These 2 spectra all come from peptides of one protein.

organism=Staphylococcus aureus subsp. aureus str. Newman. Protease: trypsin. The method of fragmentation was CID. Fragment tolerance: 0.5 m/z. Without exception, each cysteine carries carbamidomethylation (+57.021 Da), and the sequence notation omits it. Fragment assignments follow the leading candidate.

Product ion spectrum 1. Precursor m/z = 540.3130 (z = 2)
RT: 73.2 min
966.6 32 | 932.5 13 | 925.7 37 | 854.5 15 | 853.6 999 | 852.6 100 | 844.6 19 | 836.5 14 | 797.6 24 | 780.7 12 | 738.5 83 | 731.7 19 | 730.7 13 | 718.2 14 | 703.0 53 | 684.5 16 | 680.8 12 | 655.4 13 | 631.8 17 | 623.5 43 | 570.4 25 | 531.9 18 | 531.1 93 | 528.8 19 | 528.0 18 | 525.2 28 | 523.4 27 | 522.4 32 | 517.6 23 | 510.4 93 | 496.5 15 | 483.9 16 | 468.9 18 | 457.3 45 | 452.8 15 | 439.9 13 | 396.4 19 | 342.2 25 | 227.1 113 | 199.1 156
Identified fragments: y3 +LQK[Label:13C(6)15N(2)] 396.4; y4 +N 510.4; y5 +I 623.5; y6 +D 738.5; y7 +D 853.6; y8 +I 966.6; b2 +LI 227.1; b3 +D 342.2; b4 +D 457.3; b5 +I 570.4; b7 +NL 797.6; b8 +Q 925.7; a2 199.1; p-H2O++ 531.1; y7 isotope 854.5
Ranked matches:
#1 LIDDINLQK[Label:13C(6)15N(2)] (0.99)

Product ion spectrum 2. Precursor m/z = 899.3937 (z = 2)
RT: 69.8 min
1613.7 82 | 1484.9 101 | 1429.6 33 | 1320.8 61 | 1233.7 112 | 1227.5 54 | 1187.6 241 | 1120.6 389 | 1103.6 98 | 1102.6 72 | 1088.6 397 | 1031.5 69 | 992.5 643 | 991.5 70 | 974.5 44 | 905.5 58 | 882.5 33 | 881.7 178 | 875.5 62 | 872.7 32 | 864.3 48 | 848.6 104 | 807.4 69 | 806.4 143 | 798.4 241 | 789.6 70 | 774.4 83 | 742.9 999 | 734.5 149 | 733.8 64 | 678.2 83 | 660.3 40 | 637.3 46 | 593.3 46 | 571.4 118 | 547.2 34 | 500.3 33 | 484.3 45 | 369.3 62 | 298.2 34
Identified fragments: y2 +IR[Label:13C(6)15N(4)] 298.2; y3 +A 369.3; y4 +D 484.3; y5 +S 571.4; y6 +Y 734.5; y7 +N 848.6; y8 +G 905.5; y9 +S 992.5; y10 +Q 1120.6; y11 +L 1233.7; y12 +S 1320.8; y14++ +DC 798.4; b6 678.2; b7 +Q 806.4; b11 1227.5; b13 +SD 1429.6; b15 +AI 1613.7; y9-H2O 974.5; y10-H2O 1102.6; y10-NH3 1103.6; b5-H2O 547.2; b6-H2O 660.3; b8-H2O 875.5; b7 isotope 807.4
Ranked matches:
#1 MADCSLQSGNYSDAIR[Label:13C(6)15N(4)] (0.99)

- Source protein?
  Uncharacterized protein (NWMN_1374, A0A0H3KCT4).

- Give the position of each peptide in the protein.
  LIDDINLQK (7-15), MADCSLQSGNYSDAIR (173-188).

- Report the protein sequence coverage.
  25/414 residues (6%).